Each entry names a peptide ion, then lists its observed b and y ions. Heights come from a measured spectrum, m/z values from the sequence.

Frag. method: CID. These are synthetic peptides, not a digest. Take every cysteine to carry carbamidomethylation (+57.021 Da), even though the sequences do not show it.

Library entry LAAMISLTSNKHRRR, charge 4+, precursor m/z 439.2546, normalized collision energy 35
163.11[1%] y3(3+);175.12[1%] y1;185.13[9%] b2;208.80[1%] y4(3+);244.16[1%] y3(2+);256.17[1%] b3
289.51[1%] y6(3+);312.69[1%] y4(2+);318.52[1%] y7(3+);331.22[1%] y2;352.20[1%] y8(3+);376.74[1%] y5(2+)
387.21[1%] b4;389.90[1%] y9(3+);418.91[5%] y10(3+);423.23[2%] b12(3+);433.76[1%] y6(2+);456.60[12%] y11(3+)
475.27[1%] b13(3+);477.28[1%] y7(2+);487.32[1%] y3;500.28[14%] y12(3+);500.29[14%] b5;527.80[7%] y8(2+)
547.64[100%] y14(3+);565.82[1%] b11(2+);584.34[2%] y9(2+);587.32[1%] b6;624.38[1%] y4;627.86[4%] y10(2+)
634.34[1%] b12(2+);684.40[4%] y11(2+);700.41[1%] b7;749.92[1%] y12(2+)

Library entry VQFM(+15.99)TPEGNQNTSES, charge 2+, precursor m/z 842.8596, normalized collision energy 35
235.09[5%] y2;322.12[1%] y3;375.20[12%] b3;423.17[10%] y4;522.24[32%] b4;537.22[8%] y5
623.29[50%] b5;665.27[11%] y6;720.34[6%] b6;779.32[15%] y7;836.34[1%] y8;849.38[7%] b7
906.40[9%] b8;965.38[4%] y9;1020.45[11%] b9;1062.43[100%] y10;1148.50[16%] b10;1163.48[34%] y11
1262.55[8%] b11;1310.52[11%] y12;1363.59[10%] b12;1450.63[9%] b13;1457.58[1%] y13

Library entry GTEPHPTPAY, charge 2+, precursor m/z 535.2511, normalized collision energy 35
159.08[3%] b2;182.08[47%] y1;253.12[7%] y2;288.12[4%] b3;310.15[4%] b6(2+);343.17[1%] y6(2+)
350.17[52%] y3;360.67[1%] b7(2+);385.17[1%] b4;391.70[4%] y7(2+);409.20[2%] b8(2+);444.71[61%] b9(2+)
451.22[3%] y4;456.22[10%] y8(2+);506.74[6%] y9(2+);522.23[27%] b5;548.27[24%] y5;619.28[2%] b6
685.33[4%] y6;720.33[49%] b7;782.38[67%] y7;817.38[3%] b8;888.42[100%] b9;911.43[23%] y8

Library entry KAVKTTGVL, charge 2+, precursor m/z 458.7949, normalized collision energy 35
132.10[3%] y1;200.14[6%] b2;214.15[1%] b4(2+);231.17[5%] y2;288.19[2%] y3;299.21[31%] b3
315.20[1%] b6(2+);343.71[1%] b7(2+);359.23[6%] y7(2+);389.24[3%] y4;393.25[51%] b8(2+);427.30[25%] b4
490.29[4%] y5;528.35[8%] b5;618.38[20%] y6;629.40[11%] b6;686.42[12%] b7;717.45[44%] y7
785.49[35%] b8;788.49[100%] y8

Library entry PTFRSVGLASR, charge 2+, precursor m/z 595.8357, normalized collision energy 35
175.12[14%] y1;199.11[9%] b2;252.15[1%] y5(2+);262.15[11%] y2;295.16[2%] b5(2+);333.19[10%] y3
344.69[2%] b6(2+);345.20[3%] y7(2+);346.18[4%] b3;373.20[8%] b7(2+);423.25[13%] y8(2+);429.75[10%] b8(2+)
446.27[8%] y4;465.26[11%] b9(2+);496.79[29%] y9(2+);502.28[35%] b4;503.29[52%] y5;508.78[7%] b10(2+)
547.31[24%] y10(2+);589.31[12%] b5;602.36[18%] y6;688.38[15%] b6;689.39[100%] y7;745.40[12%] b7
845.50[3%] y8;858.48[38%] b8;929.52[55%] b9;992.56[1%] y9;1016.55[41%] b10;1093.61[1%] y10

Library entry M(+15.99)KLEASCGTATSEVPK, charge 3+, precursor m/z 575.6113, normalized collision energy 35
172.12[1%] y3(2+);195.11[1%] b3(2+);244.17[36%] y2;276.14[5%] b2;280.16[1%] y5(2+);295.15[1%] b5(2+)
330.68[3%] y6(2+);343.23[10%] y3;366.20[2%] y7(2+);389.22[6%] b3;416.72[7%] y8(2+);418.69[10%] b7(2+)
445.23[6%] y9(2+);447.20[10%] b8(2+);472.28[10%] y4;497.72[35%] b9(2+);518.26[19%] b4;525.25[16%] y10(2+)
533.24[56%] b10(2+);559.31[39%] y5;568.77[27%] y11(2+);583.76[4%] b11(2+);589.30[9%] b5;604.28[5%] y12(2+)
627.28[10%] b12(2+);660.36[67%] y6;668.81[4%] y13(2+);676.33[20%] b6;691.80[9%] b13(2+);725.35[3%] y14(2+)
731.39[30%] y7;741.33[100%] b14(2+);789.40[12%] y15(2+);789.86[12%] b15(2+);832.44[6%] y8;836.36[10%] b7
889.46[17%] y9;893.39[5%] b8;994.43[4%] b9;1049.49[1%] y10;1065.47[1%] b10;1166.52[1%] b11
1207.56[1%] y12;1253.55[1%] b12;1336.60[1%] y13

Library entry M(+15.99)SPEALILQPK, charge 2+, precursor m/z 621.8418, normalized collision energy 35
235.07[24%] b2;244.17[19%] y2;332.13[1%] b3;356.24[1%] y6(2+);372.22[24%] y3;391.76[1%] y7(2+)
456.28[1%] y8(2+);461.17[4%] b4;485.31[22%] y4;504.81[74%] y9(2+);532.21[6%] b5;598.39[29%] y5
645.29[10%] b6;711.48[13%] y6;758.38[13%] b7;782.51[10%] y7;871.46[28%] b8;911.56[3%] y8
999.52[29%] b9;1008.61[100%] y9;1095.64[3%] y10;1096.57[2%] b10

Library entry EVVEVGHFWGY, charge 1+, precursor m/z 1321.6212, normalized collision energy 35
425.18[1%] y3;457.23[2%] b4;556.30[2%] b5;572.25[3%] y4;613.32[3%] b6;709.31[15%] y5
750.38[42%] b7;766.33[33%] y6;865.40[25%] y7;897.45[100%] b8;994.44[14%] y8;1083.53[90%] b9
1093.51[12%] y9;1140.55[45%] b10;1192.58[3%] y10

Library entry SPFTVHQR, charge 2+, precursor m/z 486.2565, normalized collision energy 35
175.12[6%] y1;185.09[9%] b2;270.16[4%] y4(2+);303.18[32%] y2;320.68[5%] y5(2+);332.16[16%] b3
394.21[100%] y6(2+);399.20[1%] b7(2+);433.21[19%] b4;440.24[73%] y3;442.74[53%] y7(2+);532.28[7%] b5
539.30[43%] y4;640.35[72%] y5;669.34[13%] b6;787.42[42%] y6;797.39[6%] b7;884.47[1%] y7